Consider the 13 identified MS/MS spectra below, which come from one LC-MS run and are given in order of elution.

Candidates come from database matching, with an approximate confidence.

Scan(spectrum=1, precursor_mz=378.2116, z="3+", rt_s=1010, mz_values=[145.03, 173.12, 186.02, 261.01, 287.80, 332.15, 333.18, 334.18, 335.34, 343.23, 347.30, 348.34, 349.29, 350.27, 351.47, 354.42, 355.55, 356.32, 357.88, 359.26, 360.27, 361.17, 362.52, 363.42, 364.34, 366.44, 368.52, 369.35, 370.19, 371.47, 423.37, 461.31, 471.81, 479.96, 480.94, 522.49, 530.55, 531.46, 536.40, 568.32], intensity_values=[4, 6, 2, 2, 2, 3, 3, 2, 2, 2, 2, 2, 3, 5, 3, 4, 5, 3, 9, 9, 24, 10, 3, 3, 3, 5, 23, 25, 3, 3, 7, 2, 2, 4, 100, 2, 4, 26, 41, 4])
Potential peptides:
* ATDATVEAVKK	0.90
Intensity explained: 38% | Bonds covered: 3 of 10 | Protein: Chaperonin GroEL (groEL, A0A1M5YVS5) | Location: 122-132
Assignments:
b(2)+ 173.12
b(4)+ 359.26
y(9)++ 480.94
y(10)++ 531.46

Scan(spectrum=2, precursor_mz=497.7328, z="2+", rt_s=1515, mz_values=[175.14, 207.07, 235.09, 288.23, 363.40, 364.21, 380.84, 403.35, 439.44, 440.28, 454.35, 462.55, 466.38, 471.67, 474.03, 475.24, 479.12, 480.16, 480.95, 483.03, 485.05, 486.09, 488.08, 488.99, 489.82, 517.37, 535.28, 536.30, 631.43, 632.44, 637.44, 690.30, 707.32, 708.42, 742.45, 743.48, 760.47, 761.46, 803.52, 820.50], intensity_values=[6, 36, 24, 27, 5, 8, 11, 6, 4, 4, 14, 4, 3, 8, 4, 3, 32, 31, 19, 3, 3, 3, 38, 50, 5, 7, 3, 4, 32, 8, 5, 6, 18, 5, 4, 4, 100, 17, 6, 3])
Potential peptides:
* SFENNDIR	0.99
Intensity explained: 68% | Bonds covered: 7 of 7 | Protein: Phosphate:Na+ symporter (SAMN02745229_03229, A0A1M6BVN1) | Location: 486-493
Assignments:
y(1)+ 175.14
a(2)+ 207.07
b(2)+ 235.09
y(2)+ 288.23
b(3)+ 364.21
y(6)++ 380.84
y(3)+ 403.35
y(7)++ 454.35
prec-H2O++ 488.99
y(4)+ 517.37
y(5)+ 631.43
y(5)+ isotope 632.44
b(6)-NH3+ 690.30
b(6)+ 707.32
b(6)+ isotope 708.42
y(6)-H2O+ 742.45
y(6)+ 760.47
y(6)+ isotope 761.46
b(7)-NH3+ 803.52
b(7)+ 820.50

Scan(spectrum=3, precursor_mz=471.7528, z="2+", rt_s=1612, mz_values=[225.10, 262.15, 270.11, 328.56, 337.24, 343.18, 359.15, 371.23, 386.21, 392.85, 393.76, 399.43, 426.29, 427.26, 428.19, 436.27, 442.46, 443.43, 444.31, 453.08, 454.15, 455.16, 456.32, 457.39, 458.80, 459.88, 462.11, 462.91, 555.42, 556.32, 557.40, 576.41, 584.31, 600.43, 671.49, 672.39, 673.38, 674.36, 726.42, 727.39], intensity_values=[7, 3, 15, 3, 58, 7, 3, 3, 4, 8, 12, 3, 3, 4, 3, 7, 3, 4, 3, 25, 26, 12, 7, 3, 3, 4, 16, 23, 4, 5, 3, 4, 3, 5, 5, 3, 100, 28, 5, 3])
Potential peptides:
* VGIPNAESR	0.98
Intensity explained: 59% | Bonds covered: 5 of 8 | Protein: Oligopeptide transport system ATP-binding protein (SAMN02745229_00300, A0A1M5QFY1) | Location: 377-385
Assignments:
y(2)+ 262.15
b(3)+ 270.11
y(6)++ 337.24
y(7)++ 393.76
y(4)+ 462.11
prec-H2O++ 462.91
y(5)+ 576.41
y(6)+ 673.38
y(6)+ isotope 674.36

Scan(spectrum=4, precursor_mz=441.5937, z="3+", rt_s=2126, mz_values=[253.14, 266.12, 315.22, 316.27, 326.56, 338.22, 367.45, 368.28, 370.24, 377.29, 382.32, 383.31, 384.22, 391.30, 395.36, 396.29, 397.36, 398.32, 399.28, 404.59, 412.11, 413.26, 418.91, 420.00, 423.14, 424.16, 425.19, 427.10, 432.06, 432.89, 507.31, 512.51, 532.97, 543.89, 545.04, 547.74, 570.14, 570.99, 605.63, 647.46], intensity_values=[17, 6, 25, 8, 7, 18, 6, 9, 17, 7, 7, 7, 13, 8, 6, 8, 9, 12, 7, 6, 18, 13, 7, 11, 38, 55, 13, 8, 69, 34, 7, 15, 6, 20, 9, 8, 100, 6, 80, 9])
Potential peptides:
* IADQKIELPPAK	0.99
Intensity explained: 35% | Bonds covered: 6 of 11 | Protein: Multiple sugar transport system ATP-binding protein (SAMN02745229_02820, A0A1M5ZY59) | Location: 258-269
Assignments:
y(3)+ 315.22
y(7)++ 384.22
y(4)+ 412.11
y(5)-H2O+ 507.31
y(9)++ 512.51
y(10)++ 570.14
y(11)++ 605.63

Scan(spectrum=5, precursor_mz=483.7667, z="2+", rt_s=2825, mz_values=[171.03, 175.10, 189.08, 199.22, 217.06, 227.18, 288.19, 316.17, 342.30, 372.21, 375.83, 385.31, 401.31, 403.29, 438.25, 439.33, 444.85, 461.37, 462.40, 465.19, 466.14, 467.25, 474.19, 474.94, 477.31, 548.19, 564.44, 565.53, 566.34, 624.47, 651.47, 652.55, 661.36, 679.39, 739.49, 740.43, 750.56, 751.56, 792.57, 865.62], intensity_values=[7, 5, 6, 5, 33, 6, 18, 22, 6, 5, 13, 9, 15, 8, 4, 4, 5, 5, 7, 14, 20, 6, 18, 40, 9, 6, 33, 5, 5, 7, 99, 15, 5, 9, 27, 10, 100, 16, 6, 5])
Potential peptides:
* TDVSYLIR	0.99
Intensity explained: 74% | Bonds covered: 7 of 7 | Protein: Glycosyl hydrolase family 67 N-terminus (SAMN02745229_03857, A0A1M6F6W8) | Location: 885-892
Assignments:
y(1)+ 175.10
a(2)+ 189.08
b(2)-H2O+ 199.22
b(2)+ 217.06
a(3)+ or y(2)+ 288.19
b(3)+ 316.17
y(6)++ 375.83
b(4)-H2O+ 385.31
y(3)+ 401.31
b(4)+ 403.29
prec-H2O++ 474.94
y(4)+ 564.44
y(4)+ isotope 565.53
b(5)+ 566.34
y(5)+ 651.47
y(5)+ isotope 652.55
b(6)-H2O+ 661.36
b(6)+ 679.39
y(6)+ 750.56
y(6)+ isotope 751.56
b(7)+ 792.57
y(7)+ 865.62

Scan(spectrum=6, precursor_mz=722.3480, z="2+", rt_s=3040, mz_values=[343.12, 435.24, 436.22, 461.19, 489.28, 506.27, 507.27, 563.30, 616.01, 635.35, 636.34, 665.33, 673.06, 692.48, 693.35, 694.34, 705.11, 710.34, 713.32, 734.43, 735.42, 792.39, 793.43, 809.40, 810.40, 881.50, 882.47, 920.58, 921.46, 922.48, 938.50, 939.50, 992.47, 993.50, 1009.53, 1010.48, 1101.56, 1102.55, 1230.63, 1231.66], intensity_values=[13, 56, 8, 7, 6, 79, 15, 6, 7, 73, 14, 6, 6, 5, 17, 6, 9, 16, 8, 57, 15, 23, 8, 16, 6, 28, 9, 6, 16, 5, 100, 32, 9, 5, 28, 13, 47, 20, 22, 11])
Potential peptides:
* VNEYGFVEAPYR	0.99
Intensity explained: 94% | Bonds covered: 8 of 11 | Protein: DNA-directed RNA polymerase subunit beta (rpoB, A0A1M5ZRY5) | Location: 564-575
Assignments:
b(3)+ 343.12
y(3)+ 435.24
y(3)+ isotope 436.22
y(4)+ or b(4)+ 506.27
b(5)+ 563.30
y(10)++ 616.01
y(5)+ 635.35
y(5)+ isotope 636.34
y(11)++ 673.06
b(6)-H2O+ 692.48
b(6)-NH3+ 693.35
b(6)-NH3+ isotope 694.34
b(6)+ 710.34
prec-H2O++ 713.32
y(6)+ 734.43
y(6)+ isotope 735.42
b(7)-NH3+ 792.39
b(7)-NH3+ isotope 793.43
b(7)+ 809.40
b(7)+ isotope 810.40
y(7)+ 881.50
y(7)+ isotope 882.47
b(8)-NH3+ or y(8)-NH3+ 921.46
y(8)+ 938.50
y(8)+ isotope 939.50
b(9)-NH3+ 992.47
b(9)-NH3+ isotope 993.50
b(9)+ 1009.53
b(9)+ isotope 1010.48
y(9)+ 1101.56
y(9)+ isotope 1102.55
y(10)+ 1230.63
y(10)+ isotope 1231.66

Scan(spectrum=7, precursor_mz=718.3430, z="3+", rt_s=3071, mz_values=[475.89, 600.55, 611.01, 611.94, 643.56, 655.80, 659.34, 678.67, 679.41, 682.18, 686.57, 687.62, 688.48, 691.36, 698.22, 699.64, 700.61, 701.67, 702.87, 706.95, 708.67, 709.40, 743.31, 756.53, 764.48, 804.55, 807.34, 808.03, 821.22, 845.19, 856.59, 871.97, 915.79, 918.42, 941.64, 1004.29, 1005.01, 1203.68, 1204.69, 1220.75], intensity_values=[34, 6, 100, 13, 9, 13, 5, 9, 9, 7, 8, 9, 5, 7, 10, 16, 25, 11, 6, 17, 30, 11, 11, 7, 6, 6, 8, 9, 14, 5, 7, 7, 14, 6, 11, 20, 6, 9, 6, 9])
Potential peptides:
* [Gln->pyro-Glu]-QVLSEKEYQDAREEFGNK	0.99
Intensity explained: 47% | Bonds covered: 9 of 17 | Protein: DNA-directed RNA polymerase subunit beta' (rpoC, A0A1M5ZRN0) | Location: 170-187
Assignments:
y(8)++ 475.89
y(15)+++ 611.01
y(11)++ 678.67
b(12)-H2O++ 706.95
y(12)++ 743.31
y(13)++ 807.34
b(14)++ 845.19
y(14)++ 871.97
y(15)++ 915.79
b(15)++ 918.42
b(17)++ 1004.29
b(10)+ 1203.68
b(10)+ isotope 1204.69

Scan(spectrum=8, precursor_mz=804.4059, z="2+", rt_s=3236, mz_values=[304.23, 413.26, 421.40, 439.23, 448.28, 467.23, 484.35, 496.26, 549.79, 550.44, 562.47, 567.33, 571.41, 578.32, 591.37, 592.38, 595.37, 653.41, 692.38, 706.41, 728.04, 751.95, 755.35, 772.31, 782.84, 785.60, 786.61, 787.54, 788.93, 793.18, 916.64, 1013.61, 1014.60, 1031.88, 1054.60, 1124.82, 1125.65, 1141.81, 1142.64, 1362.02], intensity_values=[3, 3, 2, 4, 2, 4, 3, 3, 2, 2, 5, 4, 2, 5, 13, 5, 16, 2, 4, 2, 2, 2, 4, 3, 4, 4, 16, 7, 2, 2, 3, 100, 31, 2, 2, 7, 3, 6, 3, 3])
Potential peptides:
* VFGYQPLPDSEVTR	0.99
Intensity explained: 72% | Bonds covered: 6 of 13 | Protein: CoA-substrate-specific enzyme activase, putative (SAMN02745229_01675, A0A1M5YTH3) | Location: 659-672
Assignments:
b(3)+ 304.23
a(4)+ 439.23
b(4)+ 467.23
a(5)+ 567.33
y(10)++ 571.41
b(5)-NH3+ 578.32
y(5)+ 591.37
y(5)+ isotope 592.38
b(5)+ 595.37
b(6)+ 692.38
y(6)+ 706.41
y(7)-NH3+ 786.61
y(8)+ 916.64
y(9)+ 1013.61
y(9)+ isotope 1014.60

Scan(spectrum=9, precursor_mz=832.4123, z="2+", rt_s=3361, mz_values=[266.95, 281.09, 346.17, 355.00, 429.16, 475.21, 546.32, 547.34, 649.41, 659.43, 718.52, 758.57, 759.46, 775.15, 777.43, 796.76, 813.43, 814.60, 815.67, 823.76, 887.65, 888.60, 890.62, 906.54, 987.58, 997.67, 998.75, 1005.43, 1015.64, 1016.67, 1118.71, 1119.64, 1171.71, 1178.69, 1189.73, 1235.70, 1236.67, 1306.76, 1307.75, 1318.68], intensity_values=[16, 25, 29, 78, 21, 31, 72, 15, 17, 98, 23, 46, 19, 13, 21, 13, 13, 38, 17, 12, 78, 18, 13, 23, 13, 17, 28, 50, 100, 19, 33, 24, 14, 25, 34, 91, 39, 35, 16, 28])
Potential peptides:
* LDEAGYQEVLAEAQK	0.99
Intensity explained: 79% | Bonds covered: 11 of 14 | Protein: Putative aldouronate transport system substrate-binding protein (SAMN02745229_03502, A0A1M6DBY3) | Location: 505-519
Assignments:
y(3)+ 346.17
b(4)+ 429.16
y(4)+ 475.21
y(5)+ 546.32
y(5)+ isotope 547.34
b(6)+ 649.41
y(6)+ 659.43
y(13)++ 718.52
y(7)+ 758.57
b(7)+ 777.43
prec-H2O++ 823.76
y(8)+ 887.65
y(8)+ isotope 888.60
b(8)+ 906.54
b(9)-H2O+ 987.58
y(9)-H2O+ 997.67
b(9)+ 1005.43
y(9)+ 1015.64
y(9)+ isotope 1016.67
b(10)+ 1118.71
b(10)+ isotope 1119.64
b(11)-H2O+ 1171.71
y(10)+ 1178.69
b(11)+ 1189.73
y(11)+ 1235.70
y(11)+ isotope 1236.67
y(12)+ 1306.76
y(12)+ isotope 1307.75
b(12)+ 1318.68

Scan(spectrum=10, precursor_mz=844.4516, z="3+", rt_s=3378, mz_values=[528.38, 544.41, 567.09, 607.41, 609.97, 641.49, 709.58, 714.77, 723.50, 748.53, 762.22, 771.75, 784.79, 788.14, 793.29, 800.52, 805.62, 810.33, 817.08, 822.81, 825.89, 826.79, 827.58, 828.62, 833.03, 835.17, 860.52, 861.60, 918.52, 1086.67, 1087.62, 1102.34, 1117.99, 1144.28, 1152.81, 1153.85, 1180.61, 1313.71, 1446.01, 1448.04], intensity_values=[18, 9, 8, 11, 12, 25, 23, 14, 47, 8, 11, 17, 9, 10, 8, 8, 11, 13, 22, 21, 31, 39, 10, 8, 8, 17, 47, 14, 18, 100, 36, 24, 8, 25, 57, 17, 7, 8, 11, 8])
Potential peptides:
* VKTYEAIIKGDNIPEPGVPESFK	0.90
Intensity explained: 51% | Bonds covered: 8 of 22 | Protein: DNA-directed RNA polymerase subunit beta (rpoB, A0A1M5ZRY5) | Location: 1169-1191
Assignments:
y(5)+ 607.41
b(11)++ 609.97
b(13)-H2O++ or y(13)++ 714.77
b(13)++ 723.50
b(7)+ 805.62
y(8)+ 860.52
y(8)+ isotope 861.60
b(8)+ 918.52
y(10)+ 1086.67
y(10)+ isotope 1087.62
y(20)++ 1102.34
y(21)++ 1152.81
y(12)+ 1313.71
b(13)+ 1446.01

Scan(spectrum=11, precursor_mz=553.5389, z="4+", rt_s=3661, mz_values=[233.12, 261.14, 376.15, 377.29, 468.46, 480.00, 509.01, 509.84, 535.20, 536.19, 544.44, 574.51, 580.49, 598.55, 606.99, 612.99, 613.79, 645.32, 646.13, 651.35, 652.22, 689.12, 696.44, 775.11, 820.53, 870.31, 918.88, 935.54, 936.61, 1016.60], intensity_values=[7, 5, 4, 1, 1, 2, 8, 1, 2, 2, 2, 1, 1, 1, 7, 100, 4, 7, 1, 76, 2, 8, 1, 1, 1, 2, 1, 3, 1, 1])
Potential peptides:
* FLDPPLHEFVPTEDADIKK	0.90
Intensity explained: 79% | Bonds covered: 3 of 18 | Protein: Pyruvate, phosphate dikinase (SAMN02745229_00955, A0A1M5W8Z3) | Location: 621-639
Assignments:
a(2)+ 233.12
b(2)+ 261.14
b(3)+ 376.15
b(3)+ isotope 377.29
y(9)++ 509.01
y(16)+++ 612.99
y(17)+++ 651.35

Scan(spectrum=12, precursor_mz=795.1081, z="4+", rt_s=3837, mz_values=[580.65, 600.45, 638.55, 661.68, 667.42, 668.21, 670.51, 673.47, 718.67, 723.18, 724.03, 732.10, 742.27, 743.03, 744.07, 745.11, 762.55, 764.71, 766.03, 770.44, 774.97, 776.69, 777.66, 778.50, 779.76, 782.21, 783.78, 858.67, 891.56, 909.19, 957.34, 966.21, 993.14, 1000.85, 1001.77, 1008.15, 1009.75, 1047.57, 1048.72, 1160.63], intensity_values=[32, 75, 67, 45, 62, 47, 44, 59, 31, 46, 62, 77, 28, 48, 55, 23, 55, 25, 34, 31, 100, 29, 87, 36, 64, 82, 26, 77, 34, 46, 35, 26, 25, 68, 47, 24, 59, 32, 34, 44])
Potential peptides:
* VPYEWSLDGISNTQTM[Oxidation]NPASLGHDDEER	0.90
Intensity explained: 18% | Bonds covered: 5 of 27 | Protein: Formate acetyltransferase (SAMN02745229_02783, A0A1M5ZWD1) | Location: 662-689
Assignments:
y(18)+++ 673.47
y(15)++ 858.67
y(16)++ 909.19
y(17)++ 966.21
y(18)++ 1009.75
b(9)+ 1047.57
b(10)+ 1160.63

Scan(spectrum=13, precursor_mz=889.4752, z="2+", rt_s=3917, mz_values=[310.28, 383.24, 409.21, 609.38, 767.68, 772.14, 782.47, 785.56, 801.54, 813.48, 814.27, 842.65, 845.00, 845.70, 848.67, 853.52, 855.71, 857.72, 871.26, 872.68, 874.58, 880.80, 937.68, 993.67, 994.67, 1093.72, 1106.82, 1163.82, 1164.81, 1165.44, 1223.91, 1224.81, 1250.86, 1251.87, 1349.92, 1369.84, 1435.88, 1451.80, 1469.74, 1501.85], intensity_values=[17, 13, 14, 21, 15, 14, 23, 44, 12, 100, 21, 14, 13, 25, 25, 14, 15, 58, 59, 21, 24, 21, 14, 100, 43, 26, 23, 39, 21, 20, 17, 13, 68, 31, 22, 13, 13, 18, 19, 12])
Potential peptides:
* EADIVSGIGNNVSLVYK	0.90
Intensity explained: 45% | Bonds covered: 9 of 16 | Protein: Beta-galactosidase (SAMN02745229_03263, A0A1M6C3T4) | Location: 1090-1106
Assignments:
y(2)+ 310.28
y(5)+ 609.38
b(8)+ 785.56
b(9)+ 842.65
prec-H2O++ 880.80
y(9)+ 993.67
y(9)+ isotope 994.67
y(10)+ 1106.82
y(11)+ 1163.82
y(11)+ isotope 1164.81
y(12)+ 1250.86
y(12)+ isotope 1251.87
y(13)+ 1349.92
b(14)+ 1369.84
b(15)-NH3+ 1451.80

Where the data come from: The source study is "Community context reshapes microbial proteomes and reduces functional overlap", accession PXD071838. For digestion, trypsin was used. These are CID spectra. Expect fragment mass errors of up to 0.5 m/z.